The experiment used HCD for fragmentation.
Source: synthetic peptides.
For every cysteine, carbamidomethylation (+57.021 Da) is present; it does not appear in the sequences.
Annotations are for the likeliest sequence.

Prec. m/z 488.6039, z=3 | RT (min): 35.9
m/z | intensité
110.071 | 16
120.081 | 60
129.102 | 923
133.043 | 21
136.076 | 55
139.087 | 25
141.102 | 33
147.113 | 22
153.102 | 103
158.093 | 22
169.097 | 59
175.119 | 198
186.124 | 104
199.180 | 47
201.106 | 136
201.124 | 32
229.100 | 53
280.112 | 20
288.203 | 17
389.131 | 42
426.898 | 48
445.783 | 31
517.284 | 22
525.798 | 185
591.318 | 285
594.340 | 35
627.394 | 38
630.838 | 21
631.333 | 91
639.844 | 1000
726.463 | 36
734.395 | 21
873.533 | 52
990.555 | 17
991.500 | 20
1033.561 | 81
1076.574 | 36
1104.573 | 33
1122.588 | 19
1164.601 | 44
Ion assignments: [(175.119, "y1 +R"), (288.203, "y2 +L"), (445.783, "y7^2"), (525.798, "y8^2 +C"), (591.318, "y9^2 +M"), (639.844, "y10^2 +P"), (426.898, "y10^3"), (186.124, "b2 +GK"), (158.093, "y1-NH3"), (627.394, "y5-NH3"), (726.463, "y6-NH3"), (873.533, "y7-NH3"), (1033.561, "y8-NH3"), (517.284, "y8-NH3^2"), (1164.601, "y9-NH3"), (630.838, "y10-H2O^2"), (631.333, "y10-NH3^2"), (169.097, "b2-NH3"), (201.106, "int PM-CO"), (201.124, "int SL"), (229.100, "int PM"), (389.131, "int PMC"), (120.081, "Imm-F"), (133.043, "Imm-C(cam)")]
Possible identities: {"GKPMCFVRSLLR": "99%"}
Calculated monoisotopic mass: 1462.7901 Da | Error: -0.2 ppm | Bond coverage: 6 of 11 | Order not shown by the fragments: G1-K2, F6-L10